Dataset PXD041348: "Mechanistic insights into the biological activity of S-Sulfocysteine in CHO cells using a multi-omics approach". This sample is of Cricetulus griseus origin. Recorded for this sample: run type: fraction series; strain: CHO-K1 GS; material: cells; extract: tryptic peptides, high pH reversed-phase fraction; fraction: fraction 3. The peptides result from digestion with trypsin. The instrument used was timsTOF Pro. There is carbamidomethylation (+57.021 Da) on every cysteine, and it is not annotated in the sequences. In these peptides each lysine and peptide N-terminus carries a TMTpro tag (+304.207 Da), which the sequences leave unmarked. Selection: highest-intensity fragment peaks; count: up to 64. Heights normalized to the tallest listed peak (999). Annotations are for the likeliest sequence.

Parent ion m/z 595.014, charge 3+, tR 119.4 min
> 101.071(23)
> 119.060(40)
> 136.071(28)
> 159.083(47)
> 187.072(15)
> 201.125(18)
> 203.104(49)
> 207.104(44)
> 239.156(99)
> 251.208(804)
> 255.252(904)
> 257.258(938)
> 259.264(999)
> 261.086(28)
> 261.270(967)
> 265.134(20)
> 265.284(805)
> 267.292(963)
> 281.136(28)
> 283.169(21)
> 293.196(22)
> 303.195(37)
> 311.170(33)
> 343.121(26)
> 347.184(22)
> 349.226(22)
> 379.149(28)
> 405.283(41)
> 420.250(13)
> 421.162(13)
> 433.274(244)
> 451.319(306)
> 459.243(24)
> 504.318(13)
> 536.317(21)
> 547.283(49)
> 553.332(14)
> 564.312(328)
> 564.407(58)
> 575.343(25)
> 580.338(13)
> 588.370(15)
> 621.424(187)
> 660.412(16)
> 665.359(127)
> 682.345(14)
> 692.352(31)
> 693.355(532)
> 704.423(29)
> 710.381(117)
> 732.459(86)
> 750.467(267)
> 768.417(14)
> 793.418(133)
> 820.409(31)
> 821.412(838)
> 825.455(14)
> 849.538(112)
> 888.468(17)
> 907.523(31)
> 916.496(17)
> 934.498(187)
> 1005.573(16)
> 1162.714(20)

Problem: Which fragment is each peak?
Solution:
451.319	y1
564.407	y2
621.424	y3
750.467	y4
849.538	y5
433.274	b1
564.312	b2
693.355	b3
821.412	b4
934.498	b5
732.459	y4-H2O
547.283	b2-NH3
536.317	a2
665.359	a3
793.418	a4
101.071	Q immonium

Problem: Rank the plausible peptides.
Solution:
1. QMEQIVEGIK (0.99)

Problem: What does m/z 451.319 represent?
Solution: m/z 451.319 represents y1, namely the last residue (K), charge 1+.

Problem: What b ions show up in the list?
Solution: b1, b2, b3, b4 and b5.

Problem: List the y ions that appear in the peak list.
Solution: y1, y2, y3, y4 and y5.

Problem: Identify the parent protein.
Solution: Coiled-coil domain-containing protein 93 (Ccdc93, G3H5F2), residues 558 to 567.